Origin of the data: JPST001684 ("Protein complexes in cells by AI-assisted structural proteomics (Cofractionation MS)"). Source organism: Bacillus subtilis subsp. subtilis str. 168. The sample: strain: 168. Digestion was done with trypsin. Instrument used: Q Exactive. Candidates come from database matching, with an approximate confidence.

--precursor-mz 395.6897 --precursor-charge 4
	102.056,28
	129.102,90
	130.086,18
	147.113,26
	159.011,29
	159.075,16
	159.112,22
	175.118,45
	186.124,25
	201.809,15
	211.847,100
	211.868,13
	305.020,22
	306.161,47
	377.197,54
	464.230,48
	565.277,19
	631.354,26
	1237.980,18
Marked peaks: {"y1 +R": 175.12, "y2 +M": 306.16, "y3 +A": 377.20, "y4 +S": 464.23, "y5 +T": 565.28, "b2 +GK": 186.12, "imm E": 102.06}
Call: GKKDEADEAATSAMR
Certainty: probable
Not ruled out: none found
Calculated monoisotopic mass: 1578.7308 Da; Matched intensity: 40%; Observed mass: 1578.730 Da; Stretches of unproven order: G1-K2, K3-A10